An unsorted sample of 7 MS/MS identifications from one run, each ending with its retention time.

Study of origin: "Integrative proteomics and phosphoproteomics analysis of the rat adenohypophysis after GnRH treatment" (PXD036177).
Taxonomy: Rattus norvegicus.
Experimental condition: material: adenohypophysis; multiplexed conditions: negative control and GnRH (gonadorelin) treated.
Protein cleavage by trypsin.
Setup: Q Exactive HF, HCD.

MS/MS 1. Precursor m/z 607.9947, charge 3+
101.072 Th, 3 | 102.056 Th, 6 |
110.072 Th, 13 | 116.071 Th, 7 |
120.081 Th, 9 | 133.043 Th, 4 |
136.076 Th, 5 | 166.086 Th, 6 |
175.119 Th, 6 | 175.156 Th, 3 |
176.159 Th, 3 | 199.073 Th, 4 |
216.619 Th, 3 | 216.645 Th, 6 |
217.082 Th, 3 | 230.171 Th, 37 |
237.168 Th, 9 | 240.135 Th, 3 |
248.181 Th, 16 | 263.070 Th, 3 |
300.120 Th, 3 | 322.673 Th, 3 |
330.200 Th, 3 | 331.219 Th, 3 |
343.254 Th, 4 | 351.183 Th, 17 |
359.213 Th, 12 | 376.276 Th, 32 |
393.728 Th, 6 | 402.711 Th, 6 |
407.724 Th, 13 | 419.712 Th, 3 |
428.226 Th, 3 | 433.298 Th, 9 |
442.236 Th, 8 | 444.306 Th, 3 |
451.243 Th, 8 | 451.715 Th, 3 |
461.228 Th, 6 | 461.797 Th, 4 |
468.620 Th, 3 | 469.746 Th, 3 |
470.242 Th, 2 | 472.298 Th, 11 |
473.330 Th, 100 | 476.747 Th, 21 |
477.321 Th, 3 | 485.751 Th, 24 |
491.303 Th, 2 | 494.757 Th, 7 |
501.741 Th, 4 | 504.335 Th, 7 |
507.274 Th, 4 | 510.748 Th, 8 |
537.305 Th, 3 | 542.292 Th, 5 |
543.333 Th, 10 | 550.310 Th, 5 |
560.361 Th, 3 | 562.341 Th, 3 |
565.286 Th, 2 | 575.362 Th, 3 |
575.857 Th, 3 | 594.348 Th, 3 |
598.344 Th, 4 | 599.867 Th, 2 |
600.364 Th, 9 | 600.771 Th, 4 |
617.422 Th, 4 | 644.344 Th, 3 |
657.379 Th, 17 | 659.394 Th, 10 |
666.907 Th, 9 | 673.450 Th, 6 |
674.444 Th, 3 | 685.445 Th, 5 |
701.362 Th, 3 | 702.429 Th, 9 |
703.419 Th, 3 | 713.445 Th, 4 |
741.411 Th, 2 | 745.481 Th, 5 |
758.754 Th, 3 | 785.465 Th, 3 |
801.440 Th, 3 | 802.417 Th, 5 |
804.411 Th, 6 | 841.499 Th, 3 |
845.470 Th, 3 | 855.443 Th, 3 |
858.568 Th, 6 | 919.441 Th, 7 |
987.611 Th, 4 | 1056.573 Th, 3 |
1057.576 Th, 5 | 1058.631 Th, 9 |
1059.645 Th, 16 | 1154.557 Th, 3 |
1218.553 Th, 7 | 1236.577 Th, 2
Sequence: (tmt)-ELANM(ox)DTESIPK(tmt)
ID confidence: 99%
Runners-up: none close
Interpreted peaks:
102.06	E immonium
230.17	whole tag
237.17	y2²⁺
331.22	a1
359.21	b1
376.28	y1
444.31	a2
472.30	b2
473.33	y2
543.33	b3
657.38	b4
673.45	y4
785.47	y5-NH3
804.41	b5
855.44	b6-CH4SO
919.44	b6
1218.55	b9-H2O
Eluted at 31.0 min

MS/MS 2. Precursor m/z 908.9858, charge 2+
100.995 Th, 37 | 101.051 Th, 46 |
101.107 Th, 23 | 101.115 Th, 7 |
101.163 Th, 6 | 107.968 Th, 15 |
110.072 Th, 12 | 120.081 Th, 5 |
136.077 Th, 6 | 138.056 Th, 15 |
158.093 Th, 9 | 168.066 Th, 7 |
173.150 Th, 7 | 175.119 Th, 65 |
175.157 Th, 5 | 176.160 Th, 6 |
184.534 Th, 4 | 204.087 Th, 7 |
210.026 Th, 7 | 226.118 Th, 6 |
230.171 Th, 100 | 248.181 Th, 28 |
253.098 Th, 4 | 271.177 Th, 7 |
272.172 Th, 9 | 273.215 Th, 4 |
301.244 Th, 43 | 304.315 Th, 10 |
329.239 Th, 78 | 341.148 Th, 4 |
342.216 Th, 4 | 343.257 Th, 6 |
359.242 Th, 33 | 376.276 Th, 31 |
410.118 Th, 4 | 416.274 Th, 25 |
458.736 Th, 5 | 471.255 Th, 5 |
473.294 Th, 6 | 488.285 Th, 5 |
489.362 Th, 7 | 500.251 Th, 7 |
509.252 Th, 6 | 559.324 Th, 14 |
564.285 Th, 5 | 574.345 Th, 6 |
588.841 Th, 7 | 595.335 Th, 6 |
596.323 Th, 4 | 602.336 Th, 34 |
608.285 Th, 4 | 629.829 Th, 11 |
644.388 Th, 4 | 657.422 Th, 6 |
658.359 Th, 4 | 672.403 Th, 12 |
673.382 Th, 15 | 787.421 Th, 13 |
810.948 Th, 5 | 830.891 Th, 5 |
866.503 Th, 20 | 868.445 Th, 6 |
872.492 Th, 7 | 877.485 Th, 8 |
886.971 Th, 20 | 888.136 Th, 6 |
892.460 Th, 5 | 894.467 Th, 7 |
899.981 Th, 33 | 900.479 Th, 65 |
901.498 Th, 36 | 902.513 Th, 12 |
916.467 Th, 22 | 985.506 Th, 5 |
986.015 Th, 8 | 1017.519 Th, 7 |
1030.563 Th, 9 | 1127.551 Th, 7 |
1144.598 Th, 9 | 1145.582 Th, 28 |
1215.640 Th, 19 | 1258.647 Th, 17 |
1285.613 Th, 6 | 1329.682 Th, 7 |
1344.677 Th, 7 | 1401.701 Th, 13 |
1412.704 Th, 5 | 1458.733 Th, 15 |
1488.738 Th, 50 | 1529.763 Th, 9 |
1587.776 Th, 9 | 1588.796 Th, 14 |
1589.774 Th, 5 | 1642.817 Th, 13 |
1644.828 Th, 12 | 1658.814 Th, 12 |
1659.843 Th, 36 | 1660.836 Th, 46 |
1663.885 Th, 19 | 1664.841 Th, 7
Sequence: (tmt)-VSGEANETQIAEALR
ID confidence: 99%
Runners-up: none close
Interpreted peaks:
158.09	y1-NH3
175.12	y1
230.17	whole tag
271.18	y2-NH3
301.24	a1
329.24	b1
342.22	y3-NH3
359.24	y3
416.27	b2
471.26	y4-NH3
473.29	b3
488.29	y4
559.32	y5
564.29	y10-NH3²⁺
574.35	a4
602.34	b4
672.40	y6
673.38	b5
787.42	b6
899.98	prec-H2O²⁺
900.48	prec-NH3²⁺
901.50	y8
916.47	b7
1017.52	b8
1030.56	y9
1127.55	b9-H2O
1144.60	y10
1145.58	b9
1215.64	y11
1258.65	b10
1329.68	b11
1344.68	y12
1401.70	y13
1458.73	b12
1488.74	y14
1529.76	b13
Eluted at 37.3 min

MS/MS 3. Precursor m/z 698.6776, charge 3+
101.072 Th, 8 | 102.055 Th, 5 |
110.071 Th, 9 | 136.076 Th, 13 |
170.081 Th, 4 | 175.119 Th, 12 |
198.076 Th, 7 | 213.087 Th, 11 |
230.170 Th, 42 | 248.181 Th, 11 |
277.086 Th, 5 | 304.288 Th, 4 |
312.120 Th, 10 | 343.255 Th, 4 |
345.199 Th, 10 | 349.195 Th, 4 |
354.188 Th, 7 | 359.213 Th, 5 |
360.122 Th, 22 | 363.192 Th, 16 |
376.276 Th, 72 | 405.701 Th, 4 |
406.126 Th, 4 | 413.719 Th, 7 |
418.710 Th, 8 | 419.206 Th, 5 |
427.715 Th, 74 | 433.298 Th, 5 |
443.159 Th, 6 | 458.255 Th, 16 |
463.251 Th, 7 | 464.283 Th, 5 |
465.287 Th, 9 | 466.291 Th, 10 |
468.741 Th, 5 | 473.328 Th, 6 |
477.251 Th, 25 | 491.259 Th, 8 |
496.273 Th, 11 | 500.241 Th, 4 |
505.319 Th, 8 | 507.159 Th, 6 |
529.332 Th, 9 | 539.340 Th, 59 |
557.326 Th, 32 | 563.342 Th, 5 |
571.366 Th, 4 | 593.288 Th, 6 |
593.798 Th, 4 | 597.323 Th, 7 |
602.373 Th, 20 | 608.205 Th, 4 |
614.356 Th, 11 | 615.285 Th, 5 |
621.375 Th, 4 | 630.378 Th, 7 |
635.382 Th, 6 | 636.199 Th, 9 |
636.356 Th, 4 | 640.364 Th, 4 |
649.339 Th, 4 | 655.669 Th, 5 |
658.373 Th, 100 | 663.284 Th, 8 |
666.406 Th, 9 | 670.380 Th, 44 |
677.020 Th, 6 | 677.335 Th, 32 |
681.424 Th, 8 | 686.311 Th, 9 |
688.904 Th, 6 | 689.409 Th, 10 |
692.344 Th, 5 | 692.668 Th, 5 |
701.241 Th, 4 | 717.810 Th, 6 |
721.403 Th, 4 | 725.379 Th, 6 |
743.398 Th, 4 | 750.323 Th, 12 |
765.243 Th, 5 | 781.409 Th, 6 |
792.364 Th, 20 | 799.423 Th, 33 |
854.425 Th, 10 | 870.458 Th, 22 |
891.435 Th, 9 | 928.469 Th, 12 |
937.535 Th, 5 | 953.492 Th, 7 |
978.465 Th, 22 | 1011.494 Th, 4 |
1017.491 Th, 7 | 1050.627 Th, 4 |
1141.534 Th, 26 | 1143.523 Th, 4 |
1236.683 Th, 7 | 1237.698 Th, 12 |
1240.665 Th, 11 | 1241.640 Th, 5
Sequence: (tmt)-EHTQEVYSVDWSQTR
ID confidence: 99%
Runners-up: none close
Interpreted peaks:
101.07	Q immonium
102.06	E immonium
110.07	H immonium
136.08	Y immonium
175.12	y1
230.17	whole tag
354.19	b4-H2O²⁺
359.21	b1
363.19	b4²⁺
418.71	b5-H2O²⁺
419.21	b5-NH3²⁺
427.72	b5²⁺
468.74	b6-NH3²⁺
477.25	b6²⁺
491.26	y4
496.27	b2
593.29	b8-H2O²⁺
597.32	b3
677.34	y5
692.67	prec-H2O³⁺
725.38	b4
792.36	y6
854.43	b5
891.44	y7
953.49	b6
978.47	y8
1141.53	y9
Eluted at 27.9 min

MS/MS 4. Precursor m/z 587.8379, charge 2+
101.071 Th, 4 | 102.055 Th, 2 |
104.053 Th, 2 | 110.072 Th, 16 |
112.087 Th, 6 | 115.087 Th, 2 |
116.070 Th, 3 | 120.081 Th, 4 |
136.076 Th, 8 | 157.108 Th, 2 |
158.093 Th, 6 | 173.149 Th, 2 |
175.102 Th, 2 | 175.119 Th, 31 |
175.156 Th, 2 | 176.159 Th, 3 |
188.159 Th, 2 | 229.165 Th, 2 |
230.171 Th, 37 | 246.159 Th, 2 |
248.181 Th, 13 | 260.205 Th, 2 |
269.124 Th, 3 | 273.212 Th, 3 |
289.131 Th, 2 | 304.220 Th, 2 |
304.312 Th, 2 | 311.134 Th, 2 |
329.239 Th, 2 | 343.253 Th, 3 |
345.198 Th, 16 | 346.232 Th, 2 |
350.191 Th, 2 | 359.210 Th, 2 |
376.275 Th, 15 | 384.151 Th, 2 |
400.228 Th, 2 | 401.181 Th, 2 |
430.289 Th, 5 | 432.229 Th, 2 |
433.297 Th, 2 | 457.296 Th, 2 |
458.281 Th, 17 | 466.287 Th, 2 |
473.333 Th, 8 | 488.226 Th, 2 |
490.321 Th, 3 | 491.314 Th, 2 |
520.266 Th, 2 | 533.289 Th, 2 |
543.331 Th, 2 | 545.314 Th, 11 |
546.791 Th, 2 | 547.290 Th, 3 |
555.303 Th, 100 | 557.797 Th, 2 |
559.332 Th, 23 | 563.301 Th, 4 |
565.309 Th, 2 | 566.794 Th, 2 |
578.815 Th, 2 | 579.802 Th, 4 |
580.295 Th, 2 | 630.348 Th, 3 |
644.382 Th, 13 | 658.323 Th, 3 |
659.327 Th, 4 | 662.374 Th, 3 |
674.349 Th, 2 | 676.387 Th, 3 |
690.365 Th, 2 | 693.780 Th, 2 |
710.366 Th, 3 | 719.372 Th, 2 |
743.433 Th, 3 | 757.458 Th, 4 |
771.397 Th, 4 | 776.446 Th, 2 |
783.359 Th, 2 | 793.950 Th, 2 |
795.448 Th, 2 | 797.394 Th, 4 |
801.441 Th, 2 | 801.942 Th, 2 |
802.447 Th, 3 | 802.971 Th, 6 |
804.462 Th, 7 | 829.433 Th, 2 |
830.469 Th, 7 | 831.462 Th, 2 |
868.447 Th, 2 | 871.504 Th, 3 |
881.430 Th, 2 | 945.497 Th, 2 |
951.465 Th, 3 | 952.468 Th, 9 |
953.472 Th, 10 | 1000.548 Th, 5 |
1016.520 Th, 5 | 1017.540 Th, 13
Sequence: (tmt)-DSLVINER
ID confidence: 99%
Runners-up: none close
Interpreted peaks:
102.06	E immonium
112.09	R-NH3 immonium
157.11	y1-H2O
158.09	y1-NH3
175.12	y1
230.17	whole tag
345.20	b1
401.18	y3-NH3
432.23	b2
545.31	b3
630.35	y5
644.38	b4
743.43	y6
757.46	b5
830.47	y7
871.50	b6
1000.55	b7
Eluted at 26.3 min

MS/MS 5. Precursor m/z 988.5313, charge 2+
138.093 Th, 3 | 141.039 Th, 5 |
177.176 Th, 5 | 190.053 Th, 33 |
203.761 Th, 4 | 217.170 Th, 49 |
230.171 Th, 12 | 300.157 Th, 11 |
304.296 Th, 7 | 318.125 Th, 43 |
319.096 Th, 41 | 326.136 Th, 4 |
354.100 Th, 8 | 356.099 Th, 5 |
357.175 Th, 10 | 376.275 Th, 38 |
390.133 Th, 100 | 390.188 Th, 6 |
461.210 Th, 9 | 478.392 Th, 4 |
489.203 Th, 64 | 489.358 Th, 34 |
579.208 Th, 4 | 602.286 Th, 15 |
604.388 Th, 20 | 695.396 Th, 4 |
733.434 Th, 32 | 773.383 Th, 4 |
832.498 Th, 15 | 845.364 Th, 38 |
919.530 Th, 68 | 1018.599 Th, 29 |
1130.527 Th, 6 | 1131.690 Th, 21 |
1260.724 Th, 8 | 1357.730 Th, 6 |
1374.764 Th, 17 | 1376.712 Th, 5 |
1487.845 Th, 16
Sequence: (ac)-M(ox)EAVLNELVSVEDLK(tmt)
ID confidence: 99%
Runners-up: none close
Interpreted peaks:
190.05	b1
230.17	whole tag
300.16	internal-EAV
319.10	b2
326.14	b3-CH4SO
357.18	internal-LNE
376.28	y1
390.13	b3
489.20	b4
489.36	y2
602.29	b5
604.39	y3
733.43	y4
832.50	y5
845.36	b7
919.53	y6
1018.60	y7
1131.69	y8
1260.72	y9
1357.73	y10-NH3
1374.76	y10
1487.85	y11
Eluted at 56.1 min

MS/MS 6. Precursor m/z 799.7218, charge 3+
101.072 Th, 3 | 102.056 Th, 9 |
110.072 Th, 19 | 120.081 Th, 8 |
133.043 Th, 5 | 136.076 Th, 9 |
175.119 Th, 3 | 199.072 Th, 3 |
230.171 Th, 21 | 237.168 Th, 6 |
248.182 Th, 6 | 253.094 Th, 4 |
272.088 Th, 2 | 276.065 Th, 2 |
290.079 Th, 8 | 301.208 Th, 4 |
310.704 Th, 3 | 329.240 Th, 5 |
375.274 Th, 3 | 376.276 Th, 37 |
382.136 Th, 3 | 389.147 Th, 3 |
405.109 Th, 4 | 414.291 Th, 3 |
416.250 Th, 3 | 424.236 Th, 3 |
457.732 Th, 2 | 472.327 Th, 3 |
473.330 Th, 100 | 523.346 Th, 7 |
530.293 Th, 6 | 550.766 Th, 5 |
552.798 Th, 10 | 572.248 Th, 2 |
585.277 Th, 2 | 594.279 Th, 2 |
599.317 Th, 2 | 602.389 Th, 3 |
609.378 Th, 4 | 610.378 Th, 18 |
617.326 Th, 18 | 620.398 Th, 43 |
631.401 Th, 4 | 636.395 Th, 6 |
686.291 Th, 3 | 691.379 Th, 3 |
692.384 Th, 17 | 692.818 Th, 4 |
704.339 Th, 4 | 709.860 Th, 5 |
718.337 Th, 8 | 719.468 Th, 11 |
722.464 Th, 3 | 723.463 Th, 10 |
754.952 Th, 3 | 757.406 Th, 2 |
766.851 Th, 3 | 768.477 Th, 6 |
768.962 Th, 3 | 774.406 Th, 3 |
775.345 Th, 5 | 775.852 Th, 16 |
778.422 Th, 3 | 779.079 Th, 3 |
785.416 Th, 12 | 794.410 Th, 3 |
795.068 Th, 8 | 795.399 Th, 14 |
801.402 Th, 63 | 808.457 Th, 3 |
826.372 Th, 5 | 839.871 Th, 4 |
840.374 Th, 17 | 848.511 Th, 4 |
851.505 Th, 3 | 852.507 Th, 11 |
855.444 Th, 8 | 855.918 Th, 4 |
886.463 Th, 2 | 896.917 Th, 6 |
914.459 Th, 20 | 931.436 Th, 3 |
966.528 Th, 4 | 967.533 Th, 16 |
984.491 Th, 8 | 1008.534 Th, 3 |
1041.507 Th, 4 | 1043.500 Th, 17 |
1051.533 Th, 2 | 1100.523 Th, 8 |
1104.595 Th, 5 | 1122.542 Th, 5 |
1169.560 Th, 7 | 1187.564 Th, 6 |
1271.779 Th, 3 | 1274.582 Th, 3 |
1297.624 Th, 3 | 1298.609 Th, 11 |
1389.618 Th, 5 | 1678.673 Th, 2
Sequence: (tmt)-WNSPAEEGSSDC(cam)EVFPK(tmt)
ID confidence: 99%
Runners-up: none close
Interpreted peaks:
102.06	E immonium
120.08	F immonium
133.04	C(cam) immonium
230.17	whole tag
237.17	y2²⁺
310.70	y3²⁺
376.28	y1
389.15	internal-C(cam)EV
405.11	internal-DC(cam)E
416.25	b1
473.33	y2
530.29	b2
594.28	y14³⁺
599.32	b3-H2O
602.39	y3-H2O
617.33	b3
620.40	y3
719.47	y4
785.42	b5
848.51	y5
886.46	a6
914.46	b6
1008.53	y6
1043.50	b7
1100.52	b8
1187.56	b9
1274.58	b10
1297.62	y9
1389.62	b11
Eluted at 42.8 min

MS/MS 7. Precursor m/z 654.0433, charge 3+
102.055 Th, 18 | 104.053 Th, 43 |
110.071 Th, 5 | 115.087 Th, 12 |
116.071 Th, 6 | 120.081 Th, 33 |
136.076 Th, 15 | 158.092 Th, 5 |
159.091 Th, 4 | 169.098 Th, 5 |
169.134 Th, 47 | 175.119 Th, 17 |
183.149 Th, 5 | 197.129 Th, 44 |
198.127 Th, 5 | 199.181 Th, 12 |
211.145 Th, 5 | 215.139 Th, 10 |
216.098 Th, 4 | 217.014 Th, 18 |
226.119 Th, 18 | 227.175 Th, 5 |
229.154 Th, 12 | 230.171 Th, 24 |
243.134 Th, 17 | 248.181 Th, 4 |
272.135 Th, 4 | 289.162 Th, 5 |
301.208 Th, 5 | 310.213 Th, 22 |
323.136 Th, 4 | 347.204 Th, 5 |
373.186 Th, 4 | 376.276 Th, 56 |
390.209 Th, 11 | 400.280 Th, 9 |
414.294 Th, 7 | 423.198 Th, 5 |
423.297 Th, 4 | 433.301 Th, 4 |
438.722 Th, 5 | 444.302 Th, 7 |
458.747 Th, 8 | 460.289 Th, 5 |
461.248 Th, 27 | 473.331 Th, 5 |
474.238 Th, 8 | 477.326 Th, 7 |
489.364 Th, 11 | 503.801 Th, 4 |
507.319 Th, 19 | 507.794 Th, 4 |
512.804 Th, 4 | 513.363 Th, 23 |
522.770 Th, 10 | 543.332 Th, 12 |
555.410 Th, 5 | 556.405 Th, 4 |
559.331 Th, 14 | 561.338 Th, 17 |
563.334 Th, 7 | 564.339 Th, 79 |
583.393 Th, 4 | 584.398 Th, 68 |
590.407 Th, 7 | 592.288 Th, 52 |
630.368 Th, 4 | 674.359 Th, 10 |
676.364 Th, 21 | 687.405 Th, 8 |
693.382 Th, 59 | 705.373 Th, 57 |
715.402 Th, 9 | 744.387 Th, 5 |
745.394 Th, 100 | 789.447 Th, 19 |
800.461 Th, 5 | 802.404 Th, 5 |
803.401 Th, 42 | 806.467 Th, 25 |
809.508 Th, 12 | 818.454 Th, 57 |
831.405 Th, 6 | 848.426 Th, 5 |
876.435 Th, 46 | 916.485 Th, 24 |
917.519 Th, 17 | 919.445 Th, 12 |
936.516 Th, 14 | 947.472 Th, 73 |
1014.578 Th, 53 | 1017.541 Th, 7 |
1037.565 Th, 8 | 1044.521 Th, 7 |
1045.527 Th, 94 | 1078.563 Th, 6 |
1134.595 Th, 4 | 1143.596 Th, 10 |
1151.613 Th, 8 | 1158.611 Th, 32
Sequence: (tmt)-GLLAPQNTFLDTIATR
ID confidence: 99%
Runners-up: none close
Interpreted peaks:
120.08	F immonium
158.09	y1-NH3
175.12	y1
230.17	whole tag
347.20	y3
400.28	b2
460.29	y4
513.36	b3
543.33	y5-H2O
556.41	a4
561.34	y5
584.40	b4
676.36	y6
789.45	y7
809.51	b6
936.52	y8
1037.57	y9
1134.60	y10-NH3
1151.61	y10
Eluted at 49.7 min